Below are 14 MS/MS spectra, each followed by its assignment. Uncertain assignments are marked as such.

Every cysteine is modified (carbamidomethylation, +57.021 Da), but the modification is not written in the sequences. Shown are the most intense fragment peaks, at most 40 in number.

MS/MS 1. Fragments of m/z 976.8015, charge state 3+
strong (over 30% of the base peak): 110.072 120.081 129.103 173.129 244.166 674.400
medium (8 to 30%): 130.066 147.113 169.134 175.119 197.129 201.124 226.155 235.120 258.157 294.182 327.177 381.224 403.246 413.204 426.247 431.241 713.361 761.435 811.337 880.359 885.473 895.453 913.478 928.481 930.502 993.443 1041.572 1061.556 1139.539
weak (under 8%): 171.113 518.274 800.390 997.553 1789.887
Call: RTS[Phospho]VSAESLKPVTDNSDNWSPPVHPK [more likely than not, 80%]; else RTSVS[Phospho]AESLKPVTDNSDNWSPPVHPK [less likely, 10%]; else RT[Phospho]SVSAESLKPVTDNSDNWSPPVHPK [less likely, 5%]
Localization is not certain.
Labelled peaks, taking the likeliest candidate:
- 147.113: y1
- 244.166: y2
- 381.224: y3
- 674.400: y6
- 761.435: y7
- 1061.556: y9
- 258.157: b2
- 811.337: b7
- 1139.539: b10
- 129.103: y1-H2O
- 226.155: y2-H2O
- 327.177: b3-H3PO4
- 426.247: b4-H3PO4
- 713.361: b7-H3PO4
- 800.390: b8-H3PO4
- 880.359: b8-H2O
- 913.478: b9-H3PO4
- 993.443: b9-H2O
- 1041.572: b10-H3PO4
- 169.134: PV-CO internal
- 173.129: SL-CO internal
- 197.129: PV internal
- 201.124: SL internal
- 235.120: HP internal
- 294.182: PPV internal
- 413.204: PVTD internal
- 431.241: PPVH internal
- 110.072: immonium H

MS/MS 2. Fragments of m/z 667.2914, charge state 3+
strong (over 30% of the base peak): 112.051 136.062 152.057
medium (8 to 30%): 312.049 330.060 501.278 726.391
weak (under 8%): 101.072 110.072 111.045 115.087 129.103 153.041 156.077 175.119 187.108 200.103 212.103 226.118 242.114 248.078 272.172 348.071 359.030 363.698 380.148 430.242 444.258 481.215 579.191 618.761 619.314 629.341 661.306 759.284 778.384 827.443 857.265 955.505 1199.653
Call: S[Phospho]REGS[Phospho]PTVAQTPQAGTPR [highly likely, 90%]; else SREGS[Phospho]PT[Phospho]VAQTPQAGTPR [less likely, 5%]
Localization is not certain.
Modified residues: phosphorylation on S1 and phosphorylation on S5
Elemental formula: C75H128N26O34P2
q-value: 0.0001
Labelled peaks, taking the likeliest candidate:
- 175.119: y1
- 272.172: y2
- 430.242: y4
- 501.278: y5
- 629.341: y6
- 726.391: y7
- 363.698: y7++
- 827.443: y8
- 955.505: y9
- 579.191: b5-H3PO4
- 857.265: b7-H2O
- 101.072: immonium Q

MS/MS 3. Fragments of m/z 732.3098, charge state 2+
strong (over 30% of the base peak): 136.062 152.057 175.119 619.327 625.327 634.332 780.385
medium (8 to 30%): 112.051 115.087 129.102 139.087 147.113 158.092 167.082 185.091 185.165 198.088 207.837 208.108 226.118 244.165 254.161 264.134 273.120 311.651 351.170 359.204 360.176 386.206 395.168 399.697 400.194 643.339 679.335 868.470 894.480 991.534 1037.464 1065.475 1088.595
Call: GSAIS[Phospho]GMTGTTGTSR [highly likely, 90%]
Modified residues: phosphorylation on S5
Elemental formula: C53H95N18O26PS
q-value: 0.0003
Labelled peaks:
- 175.119: y1
- 679.335: y7
- 780.385: y8
- 158.092: y1-NH3
- 1037.464: y11-H3PO4
- 198.088: b3-H2O

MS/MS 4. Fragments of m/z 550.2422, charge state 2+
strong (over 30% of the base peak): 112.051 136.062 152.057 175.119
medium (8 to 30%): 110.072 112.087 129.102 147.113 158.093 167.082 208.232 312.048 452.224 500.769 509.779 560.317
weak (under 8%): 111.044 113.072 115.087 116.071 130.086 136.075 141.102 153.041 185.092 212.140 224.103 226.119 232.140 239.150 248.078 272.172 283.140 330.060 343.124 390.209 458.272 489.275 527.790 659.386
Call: SAS[Phospho]DVAVSQR [about even, 55%]; else S[Phospho]ASDVAVSQR [less likely, 30%]
Localization is not certain.
Labelled peaks, taking the likeliest candidate:
- 175.119: y1
- 390.209: y3
- 489.275: y4
- 560.317: y5
- 659.386: y6
- 158.093: y1-NH3
- 343.124: b4-H3PO4
- 112.087: immonium R-NH3

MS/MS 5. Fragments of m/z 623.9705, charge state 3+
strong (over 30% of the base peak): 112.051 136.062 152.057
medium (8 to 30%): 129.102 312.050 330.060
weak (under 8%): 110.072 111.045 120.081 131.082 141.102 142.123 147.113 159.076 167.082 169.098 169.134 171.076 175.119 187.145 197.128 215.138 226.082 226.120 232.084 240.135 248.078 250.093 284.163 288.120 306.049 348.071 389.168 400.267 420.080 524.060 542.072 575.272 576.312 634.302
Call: LTSAETPAGSTSVST[Phospho]PKR [less likely, 25%]; else LTSAETPAGSTSVS[Phospho]TPKR [less likely, 10%]; else LTSAETPAGSTS[Phospho]VSTPKR [less likely, 10%]; else LTSAETPAGS[Phospho]TSVSTPKR [less likely, 5%]; else something else [about even, 50%]
Localization is not certain.
Labelled peaks, taking the likeliest candidate:
- 175.119: y1
- 400.267: y3
- 634.302: y12++
- 215.138: b2
- 197.128: b2-H2O
- 284.163: b3-H2O
- 187.145: a2

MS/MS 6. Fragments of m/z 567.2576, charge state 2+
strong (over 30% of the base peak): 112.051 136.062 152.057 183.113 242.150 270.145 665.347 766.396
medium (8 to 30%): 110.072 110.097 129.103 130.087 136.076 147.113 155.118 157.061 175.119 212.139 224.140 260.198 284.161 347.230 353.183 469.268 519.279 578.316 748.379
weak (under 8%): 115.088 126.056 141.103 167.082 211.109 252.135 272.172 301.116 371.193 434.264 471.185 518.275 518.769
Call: SS[Phospho]LTSGSSSIK [about even, 60%]; else S[Phospho]SLTSGSSSIK [less likely, 35%]
Localization is not certain.
Labelled peaks, taking the likeliest candidate:
- 147.113: y1
- 260.198: y2
- 347.230: y3
- 434.264: y4
- 578.316: y6
- 665.347: y7
- 766.396: y8
- 129.103: y1-H2O
- 130.087: y1-NH3
- 748.379: y8-H2O
- 157.061: b2-H3PO4
- 270.145: b3-H3PO4
- 371.193: b4-H3PO4
- 518.275: precursor-H3PO4++

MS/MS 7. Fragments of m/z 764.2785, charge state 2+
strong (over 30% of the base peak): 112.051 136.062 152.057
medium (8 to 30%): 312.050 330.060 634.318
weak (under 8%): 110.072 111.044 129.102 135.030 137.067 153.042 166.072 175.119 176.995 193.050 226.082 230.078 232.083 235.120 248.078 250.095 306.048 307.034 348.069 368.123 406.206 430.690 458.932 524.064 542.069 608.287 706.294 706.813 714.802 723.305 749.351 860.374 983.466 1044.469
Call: ASAS[Phospho]TS[Phospho]GGAAGSGSSGR [less likely, 15%]; else AS[Phospho]ASTS[Phospho]GGAAGSGSSGR [less likely, 10%]; else ASAS[Phospho]T[Phospho]SGGAAGSGSSGR [less likely, 10%]; else ASAST[Phospho]S[Phospho]GGAAGSGSSGR [less likely, 5%]; else something else [about even, 60%]
Localization is not certain.
Labelled peaks, taking the likeliest candidate:
- 175.119: y1
- 406.206: y4
- 749.351: y9

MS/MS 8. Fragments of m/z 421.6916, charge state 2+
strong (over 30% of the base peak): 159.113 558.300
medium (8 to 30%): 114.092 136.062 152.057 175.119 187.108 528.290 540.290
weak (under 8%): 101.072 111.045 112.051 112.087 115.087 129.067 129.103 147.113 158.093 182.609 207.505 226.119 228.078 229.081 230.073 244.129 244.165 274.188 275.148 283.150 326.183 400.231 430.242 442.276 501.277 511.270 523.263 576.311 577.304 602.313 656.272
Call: SVGAS[Phospho]SVR [about even, 55%]; else SVGASS[Phospho]VR [about even, 45%]
Localization is not certain.
Labelled peaks, taking the likeliest candidate:
- 175.119: y1
- 274.188: y2
- 656.272: y6
- 187.108: b2
- 244.129: b3
- 158.093: y1-NH3
- 430.242: y4-H3PO4
- 501.277: y5-H3PO4
- 558.300: y6-H3PO4
- 226.119: b3-H2O
- 159.113: a2
- 101.072: GA-CO internal
- 129.067: GA internal
- 112.087: immonium R-NH3

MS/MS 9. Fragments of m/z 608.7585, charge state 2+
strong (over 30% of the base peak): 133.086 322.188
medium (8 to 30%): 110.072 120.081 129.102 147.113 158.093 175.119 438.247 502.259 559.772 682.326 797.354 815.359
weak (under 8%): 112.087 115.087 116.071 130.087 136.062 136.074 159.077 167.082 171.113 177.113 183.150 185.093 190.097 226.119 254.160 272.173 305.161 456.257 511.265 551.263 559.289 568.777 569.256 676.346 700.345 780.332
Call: DNGRGS[Phospho]IDFR [almost certain, 99%]
Modified residues: phosphorylation on S6
Elemental formula: C46H74N17O20P
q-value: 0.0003
Labelled peaks:
- 175.119: y1
- 322.188: y2
- 158.093: y1-NH3
- 305.161: y2-NH3
- 676.346: y6-H3PO4
- 502.259: y9-H3PO4++
- 682.326: b7-H3PO4
- 797.354: b8-H3PO4
- 559.772: precursor-H3PO4++
- 112.087: immonium R-NH3
- 120.081: immonium F

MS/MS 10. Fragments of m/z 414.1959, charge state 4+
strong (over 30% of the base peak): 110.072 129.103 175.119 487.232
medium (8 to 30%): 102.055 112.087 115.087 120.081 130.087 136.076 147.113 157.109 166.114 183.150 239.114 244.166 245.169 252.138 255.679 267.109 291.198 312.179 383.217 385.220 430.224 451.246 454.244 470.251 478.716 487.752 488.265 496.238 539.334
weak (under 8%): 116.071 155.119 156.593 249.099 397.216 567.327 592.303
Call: RQNSS[Phospho]RFDISAHR [about even, 50%]; else RQNS[Phospho]SRFDISAHR [about even, 45%]
Localization is not certain.
Labelled peaks, taking the likeliest candidate:
- 175.119: y1
- 312.179: y2
- 156.593: y2++
- 383.217: y3
- 470.251: y4
- 478.716: b7++
- 157.109: y1-H2O
- 487.232: b8-H3PO4++
- 110.072: immonium H
- 112.087: immonium R-NH3
- 120.081: immonium F

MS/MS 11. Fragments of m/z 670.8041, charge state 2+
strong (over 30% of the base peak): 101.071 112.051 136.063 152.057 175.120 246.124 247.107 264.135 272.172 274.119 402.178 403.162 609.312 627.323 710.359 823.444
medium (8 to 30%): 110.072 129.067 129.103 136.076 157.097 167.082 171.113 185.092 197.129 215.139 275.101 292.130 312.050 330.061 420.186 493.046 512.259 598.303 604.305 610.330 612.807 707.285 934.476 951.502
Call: QYQITPGNS[Phospho]PR [highly likely, 95%]
Modified residues: phosphorylation on S9
Elemental formula: C54H86N17O21P
Labelled peaks:
- 175.120: y1
- 272.172: y2
- 707.285: y6
- 292.130: b2
- 420.186: b3
- 512.259: y5-H3PO4
- 609.312: y6-H3PO4
- 710.359: y7-H3PO4
- 823.444: y8-H3PO4
- 951.502: y9-H3PO4
- 274.119: b2-H2O
- 275.101: b2-NH3
- 402.178: b3-H2O
- 403.162: b3-NH3
- 101.071: a1
- 264.135: a2
- 197.129: IT-H2O internal
- 215.139: IT internal
- 136.076: immonium Y

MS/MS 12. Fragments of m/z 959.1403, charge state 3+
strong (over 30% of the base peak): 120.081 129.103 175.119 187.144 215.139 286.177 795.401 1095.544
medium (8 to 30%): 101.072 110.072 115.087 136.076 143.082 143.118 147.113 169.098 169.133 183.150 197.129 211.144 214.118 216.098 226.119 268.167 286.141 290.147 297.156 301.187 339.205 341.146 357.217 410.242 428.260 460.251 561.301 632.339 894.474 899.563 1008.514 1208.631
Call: TLAAAVDVKS[Phospho]PTAFNTLSNVYATAVDR [more likely than not, 70%]; else TLAAAVDVKSPT[Phospho]AFNTLSNVYATAVDR [less likely, 10%]; else TLAAAVDVKSPTAFNT[Phospho]LSNVYATAVDR [less likely, 5%]
Localization is not certain.
Labelled peaks, taking the likeliest candidate:
- 175.119: y1
- 290.147: y2
- 460.251: y4
- 561.301: y5
- 632.339: y6
- 795.401: y7
- 894.474: y8
- 1008.514: y9
- 1095.544: y10
- 1208.631: y11
- 215.139: b2
- 286.177: b3
- 357.217: b4
- 197.129: b2-H2O
- 268.167: b3-H2O
- 339.205: b4-H2O
- 410.242: b5-H2O
- 187.144: a2
- 115.087: AA-CO internal
- 143.082: AA internal
- 214.118: NV internal
- 216.098: NT internal
- 286.141: AVD internal
- 120.081: immonium F
- 136.076: immonium Y

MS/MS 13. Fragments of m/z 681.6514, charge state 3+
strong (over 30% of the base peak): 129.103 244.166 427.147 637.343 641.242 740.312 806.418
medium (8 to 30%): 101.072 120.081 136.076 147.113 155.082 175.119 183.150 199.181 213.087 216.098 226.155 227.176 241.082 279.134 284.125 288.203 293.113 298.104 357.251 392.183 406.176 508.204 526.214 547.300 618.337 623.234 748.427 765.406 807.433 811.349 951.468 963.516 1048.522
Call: GT[Phospho]PGPGNFPFSPGLGGGPPPR [about even, 45%]; else GTPGPGNFPFS[Phospho]PGLGGGPPPR [less likely, 15%]; else something else [about even, 40%]
Localization is not certain.
Labelled peaks, taking the likeliest candidate:
- 175.119: y1
- 637.343: y7
- 807.433: y9
- 618.337: y13++
- 120.081: immonium F

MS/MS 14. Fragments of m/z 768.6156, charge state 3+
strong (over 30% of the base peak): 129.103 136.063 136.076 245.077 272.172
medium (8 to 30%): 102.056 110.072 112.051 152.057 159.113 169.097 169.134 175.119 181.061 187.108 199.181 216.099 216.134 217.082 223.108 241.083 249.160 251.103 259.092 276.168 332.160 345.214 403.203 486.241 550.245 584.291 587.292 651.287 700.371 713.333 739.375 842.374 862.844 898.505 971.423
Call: DEEPVDES[Phospho]DEDEALTM[Oxidation]NGGR [highly likely, 90%]
Modified residues: phosphorylation on S8 and oxidation on M16
Elemental formula: C86H135N24O46PS
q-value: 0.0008
Labelled peaks:
- 175.119: y1
- 403.203: y4
- 550.245: y5
- 651.287: y6
- 245.077: b2
- 486.241: y5-CH4SO
- 587.292: y6-CH4SO
- 700.371: y7-CH4SO
- 217.082: a2
- 102.056: immonium E

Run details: Taxon: Neurospora crassa. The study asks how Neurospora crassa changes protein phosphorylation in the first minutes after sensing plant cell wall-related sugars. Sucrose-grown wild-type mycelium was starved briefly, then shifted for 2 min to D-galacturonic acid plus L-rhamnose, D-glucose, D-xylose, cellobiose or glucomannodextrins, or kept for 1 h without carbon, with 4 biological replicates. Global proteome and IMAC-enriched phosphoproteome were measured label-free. The peptides come from proteins digested with trypsin. Instrument for these spectra: Q Exactive.